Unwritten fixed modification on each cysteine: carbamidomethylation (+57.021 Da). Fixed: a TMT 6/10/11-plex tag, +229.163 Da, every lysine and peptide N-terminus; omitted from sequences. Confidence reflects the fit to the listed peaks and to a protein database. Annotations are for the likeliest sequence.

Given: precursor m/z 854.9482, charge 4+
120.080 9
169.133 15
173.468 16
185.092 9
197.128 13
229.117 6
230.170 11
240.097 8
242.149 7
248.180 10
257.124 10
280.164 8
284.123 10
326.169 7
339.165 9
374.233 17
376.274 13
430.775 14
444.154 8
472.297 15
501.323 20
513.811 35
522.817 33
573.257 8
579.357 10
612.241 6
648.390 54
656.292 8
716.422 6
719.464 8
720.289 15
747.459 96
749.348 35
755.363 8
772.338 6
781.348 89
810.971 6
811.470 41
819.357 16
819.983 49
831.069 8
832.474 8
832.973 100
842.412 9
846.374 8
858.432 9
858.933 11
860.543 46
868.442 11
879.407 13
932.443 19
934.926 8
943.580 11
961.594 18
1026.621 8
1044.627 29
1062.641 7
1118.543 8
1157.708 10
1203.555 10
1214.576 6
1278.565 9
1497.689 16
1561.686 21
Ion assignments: 573.257 y4+, 720.289 y5+, 819.357 y6+, 932.443 y7+, 1118.543 y9+, 1278.565 y10+, 1561.686 y13+, 781.348 y13++, 879.407 y15++, 501.323 b3+, 648.390 b4+, 747.459 b5+, 860.543 b6+, 961.594 b7+, 1062.641 b8+, 656.292 y5-CH4SO+, 755.363 y6-CH4SO+, 868.442 y7-CH4SO+, 1214.576 y10-CH4SO+, 1497.689 y13-CH4SO+, 749.348 y13-CH4SO++, 772.338 y13-H2O++, 934.926 y16-H2O++, 943.580 b7-H2O+, 1044.627 b8-H2O+, 1157.708 b9-H2O+, 719.464 a5+, 169.133 internal PV-CO, 197.128 internal PV, 229.117 internal VE, 242.149 internal LQ, 257.124 internal QQ, 284.123 internal PGE, 326.169 internal VEP, 444.154 internal PGEC, 120.080 imm F, 230.170 tag ion
Top hit: TAVFVLTTLQQVEPVPGECSVLVM(ox)CHTR
Confidence: 90%
PTMs: oxidation on M24 | Theoretical neutral mass: 3415.7505 Da | Mass error: +3.9 ppm | Intensity explained: 59% | Bond coverage: 14 of 27 | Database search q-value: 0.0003 | Species: Chaetomium thermophilum | Precursor neutral mass: 3415.764 Da

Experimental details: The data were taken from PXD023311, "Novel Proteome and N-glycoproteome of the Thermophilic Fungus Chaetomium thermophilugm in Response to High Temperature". Sample origin: Thermochaetoides thermophila. The sample: strain: CGMCC 3.17990; material: mycelium; medium: CCM medium; time: 3 days growth; temperature: 30, 50 and 55 °C mixed in one TMT set; fraction: 1. The sample was digested using trypsin. Run on Q Exactive Plus, fragmented with HCD.